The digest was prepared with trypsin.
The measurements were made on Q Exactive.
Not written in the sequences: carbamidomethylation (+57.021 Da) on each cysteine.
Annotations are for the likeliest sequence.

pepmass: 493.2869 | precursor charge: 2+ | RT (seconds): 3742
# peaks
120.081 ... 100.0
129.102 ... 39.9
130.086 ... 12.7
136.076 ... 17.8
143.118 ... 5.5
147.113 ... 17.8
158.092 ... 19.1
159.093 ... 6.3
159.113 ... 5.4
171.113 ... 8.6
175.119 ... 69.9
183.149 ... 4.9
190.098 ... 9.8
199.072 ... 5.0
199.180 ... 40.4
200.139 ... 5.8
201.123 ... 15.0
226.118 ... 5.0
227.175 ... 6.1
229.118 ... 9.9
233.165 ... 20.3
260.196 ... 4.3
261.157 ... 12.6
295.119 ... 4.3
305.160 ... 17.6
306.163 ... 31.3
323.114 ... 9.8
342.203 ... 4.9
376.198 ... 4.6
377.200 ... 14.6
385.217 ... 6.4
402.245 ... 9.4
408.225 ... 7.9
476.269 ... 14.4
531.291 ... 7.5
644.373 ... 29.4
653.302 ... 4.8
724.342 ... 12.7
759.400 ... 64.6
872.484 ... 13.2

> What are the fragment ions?
175.12 is y(1) | 402.25 is y(3) | 531.29 is y(4) | 644.37 is y(5) | 759.40 is y(6) | 872.48 is y(7) | 227.18 is b(2) | 342.20 is b(3) | 158.09 is y(1)-17 | 385.22 is y(3)-17 | 199.18 is a(2)

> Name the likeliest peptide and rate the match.
IIDLENIR
Confidence in the match: 95%
Runners-up: n/a

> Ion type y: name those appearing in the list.
y1, y3, y4, y5, y6 and y7.

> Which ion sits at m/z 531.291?
What appears at m/z 531.291 is y(4), namely the last 4 residues (ENIR), charge 1+.

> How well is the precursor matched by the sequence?
A theoretical m/z of 493.2875 puts the error at -1.2 ppm.

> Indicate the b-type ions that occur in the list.
b2 and b3.